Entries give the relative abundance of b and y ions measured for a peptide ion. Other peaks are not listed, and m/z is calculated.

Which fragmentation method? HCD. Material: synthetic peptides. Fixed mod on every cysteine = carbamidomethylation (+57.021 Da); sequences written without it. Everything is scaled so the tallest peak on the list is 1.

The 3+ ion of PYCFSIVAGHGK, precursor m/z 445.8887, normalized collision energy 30
147.113 0.024 y1
204.134 0.137 y2
235.130 0.084 y5^2
261.123 0.089 b2
284.664 0.165 y6^2
341.193 0.210 y3
398.215 0.350 y4
421.154 0.345 b3
469.252 1.000 y5
568.222 0.210 b4
568.320 0.753 y6
655.254 0.369 b5
681.404 0.103 y7
915.505 0.025 y9

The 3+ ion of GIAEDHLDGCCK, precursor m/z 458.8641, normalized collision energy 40
147.113 0.881 y1
171.113 0.569 b2
242.150 0.069 b3
307.143 1.000 y2
445.186 0.451 y7^2
467.174 0.166 y3
502.700 0.226 y8^2
524.196 0.782 y4
567.221 0.065 y9^2
602.740 0.250 y10^2
639.223 0.792 y5
752.307 0.571 y6
889.365 0.116 y7
1004.392 0.060 y8

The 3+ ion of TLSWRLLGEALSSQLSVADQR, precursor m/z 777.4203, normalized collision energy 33
175.119 0.106 y1
215.139 0.175 b2
302.171 0.030 b3
303.178 0.725 y2
418.204 0.124 y3
489.242 0.313 y4
528.795 0.113 b9^2
564.314 0.176 b10^2
588.310 0.262 y5
620.856 0.058 b11^2
644.352 0.032 b5
664.372 0.054 b12^2
675.342 1.000 y6
757.436 0.044 b6
771.917 0.021 b14^2
788.426 0.580 y7
828.459 0.039 b15^2
870.520 0.181 b7
916.485 0.184 y8
927.541 0.060 b8
1003.517 0.217 y9
1014.542 0.025 b19^2
1056.584 0.206 b9
1058.561 0.143 y19^2
1090.549 0.284 y10
1127.621 0.420 b10
1240.705 0.210 b11
1327.737 0.078 b12
1414.769 0.050 b13
1542.828 0.042 b14

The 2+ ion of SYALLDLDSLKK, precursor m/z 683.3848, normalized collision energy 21
147.113 0.357 y1
251.103 0.520 b2
322.140 1.000 b3
435.224 0.510 b4
475.324 0.268 y4
522.819 0.288 y9^2
548.308 0.209 b5
558.337 0.902 y10^2
663.335 0.268 b6
703.435 0.327 y6
818.462 0.799 y7
931.546 0.882 y8
1044.630 0.372 y9
1115.667 0.312 y10

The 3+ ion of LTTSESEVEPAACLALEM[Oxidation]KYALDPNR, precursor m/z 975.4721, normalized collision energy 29
175.119 0.099 y1
215.139 0.209 b2
386.215 1.000 y3
403.219 0.043 b4
501.242 0.120 y4
532.261 0.059 b5
614.326 0.055 y5
683.345 0.050 y11^2
685.363 0.103 y6
718.864 0.044 y12^2
748.336 0.061 b7
775.406 0.040 y13^2
848.426 0.120 y7
855.421 0.052 y14^2
890.940 0.083 y15^2
926.458 0.075 y16^2
974.985 0.947 y17^2
1039.506 0.403 y18^2
1089.040 0.259 y19^2
1123.556 0.077 y9
1153.561 0.140 y20^2
1197.077 0.353 y21^2
1252.599 0.093 y10
1261.599 0.171 y22^2
1305.115 0.112 y23^2
1355.639 0.063 y24^2
1365.683 0.082 y11

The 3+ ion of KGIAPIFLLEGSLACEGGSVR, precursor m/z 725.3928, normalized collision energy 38
175.119 0.282 y1
186.124 0.027 b2
274.187 0.056 y2
299.208 0.036 b3
361.219 0.069 y3
364.229 0.063 b7^2
370.245 0.184 b4
382.671 0.073 y7^2
418.241 0.097 y4
420.771 0.091 b8^2
467.298 0.031 b5
475.262 0.585 y5
477.313 0.047 b9^2
518.248 0.027 y10^2
541.834 0.021 b10^2
570.345 0.017 b11^2
580.382 0.282 b6
604.305 0.383 y6
727.450 0.678 b7
764.336 0.749 y7
835.373 1.000 y8
840.534 0.728 b8
948.457 0.150 y9
953.618 0.252 b9
1035.489 0.107 y10
1082.661 0.054 b10
1092.510 0.294 y11
1139.682 0.044 b11
1221.553 0.158 y12
1226.714 0.060 b12
1334.637 0.047 y13

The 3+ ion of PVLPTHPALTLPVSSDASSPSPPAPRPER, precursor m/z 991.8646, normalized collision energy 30
175.119 0.055 y1
197.128 0.338 b2
310.213 0.183 b3
401.214 0.018 y3
407.265 0.024 b4
460.259 0.043 y8^2
508.313 0.027 b5
552.301 0.018 y10^2
639.333 0.011 y12^2
645.372 0.204 b6
674.852 0.172 y13^2
742.425 0.010 b7
917.458 0.094 y18^2
974.000 0.033 y19^2
1024.524 0.077 y20^2
1081.066 0.043 y21^2
1103.596 0.013 y10
1116.585 0.061 y22^2
1140.678 0.023 b11
1165.111 1.000 y23^2
1233.640 0.072 y24^2
1284.164 0.047 y25^2
1332.691 0.399 y26^2
1348.697 0.027 y13
1625.890 0.013 b16

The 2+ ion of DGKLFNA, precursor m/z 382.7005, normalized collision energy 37
173.056 0.281 b2
204.098 0.092 y2
301.151 0.605 b3
414.235 1.000 b4
561.303 0.560 b5